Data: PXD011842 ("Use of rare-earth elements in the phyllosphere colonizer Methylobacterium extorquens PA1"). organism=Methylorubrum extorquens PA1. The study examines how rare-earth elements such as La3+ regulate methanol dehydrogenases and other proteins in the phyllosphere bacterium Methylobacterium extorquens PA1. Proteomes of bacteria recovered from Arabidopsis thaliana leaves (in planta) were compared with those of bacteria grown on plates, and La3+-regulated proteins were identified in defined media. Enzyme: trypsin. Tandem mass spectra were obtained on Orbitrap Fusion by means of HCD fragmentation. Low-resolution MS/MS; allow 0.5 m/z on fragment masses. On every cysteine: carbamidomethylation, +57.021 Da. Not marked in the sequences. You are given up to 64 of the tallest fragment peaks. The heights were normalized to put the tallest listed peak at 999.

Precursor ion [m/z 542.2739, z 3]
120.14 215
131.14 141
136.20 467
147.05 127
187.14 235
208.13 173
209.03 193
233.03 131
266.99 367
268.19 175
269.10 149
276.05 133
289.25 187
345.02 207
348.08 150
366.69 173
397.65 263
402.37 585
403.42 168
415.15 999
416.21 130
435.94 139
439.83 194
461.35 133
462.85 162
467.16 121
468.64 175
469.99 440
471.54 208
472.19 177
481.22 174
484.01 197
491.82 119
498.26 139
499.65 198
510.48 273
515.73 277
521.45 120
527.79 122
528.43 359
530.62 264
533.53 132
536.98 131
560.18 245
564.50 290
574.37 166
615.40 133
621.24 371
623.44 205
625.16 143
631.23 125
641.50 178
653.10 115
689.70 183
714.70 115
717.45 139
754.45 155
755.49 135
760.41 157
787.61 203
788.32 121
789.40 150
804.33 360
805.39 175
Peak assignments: {"147.05": "y1", "415.15": "y4", "528.43": "y5", "641.50": "y6", "804.33": "y7", "621.24": "y11^2", "560.18": "b6-H2O", "208.13": "b2-H2O or y4^2", "402.37": "b8-H2O^2 or y7^2", "136.20": "imm Y", "416.21": "y4 13C", "805.39": "y7 13C"}
Rank 1: QPGTGHQDYILPGNK (secure)
Elemental formula: C71H109N21O23 | Monoisotopic mass: 1623.8005 Da | Precursor mass error: -0.4 ppm | Measured neutral mass: 1623.800 Da | Stretches of unproven order: Q1-T4, G5-D8, P12-N14